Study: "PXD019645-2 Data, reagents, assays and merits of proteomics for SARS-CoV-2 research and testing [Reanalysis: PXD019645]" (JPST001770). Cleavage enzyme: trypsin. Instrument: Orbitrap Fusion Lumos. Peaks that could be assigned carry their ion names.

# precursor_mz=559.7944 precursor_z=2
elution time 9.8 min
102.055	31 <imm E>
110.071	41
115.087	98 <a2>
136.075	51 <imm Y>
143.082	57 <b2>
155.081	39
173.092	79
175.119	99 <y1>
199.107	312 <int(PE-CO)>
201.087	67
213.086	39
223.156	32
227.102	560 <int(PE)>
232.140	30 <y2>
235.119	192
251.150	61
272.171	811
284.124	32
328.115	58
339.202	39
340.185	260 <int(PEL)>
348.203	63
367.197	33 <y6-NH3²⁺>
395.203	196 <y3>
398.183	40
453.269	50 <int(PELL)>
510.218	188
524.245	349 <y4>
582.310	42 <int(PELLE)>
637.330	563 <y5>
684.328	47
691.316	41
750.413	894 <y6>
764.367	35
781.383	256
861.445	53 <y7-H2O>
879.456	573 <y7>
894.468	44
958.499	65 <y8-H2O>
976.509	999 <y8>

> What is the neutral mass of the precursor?
Mass (neutral) 1117.574 Da, computed as (m/z − 1.00728) × 2.

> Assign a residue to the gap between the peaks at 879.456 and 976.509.
A gap of 97.053 fits proline (P), residue mass 97.053.

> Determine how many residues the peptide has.
A total of 10 residues.

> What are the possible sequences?
AAPELLEYGR
How sure: 99%
Other possibilities: none

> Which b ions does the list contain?
b2.

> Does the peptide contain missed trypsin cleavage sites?
None.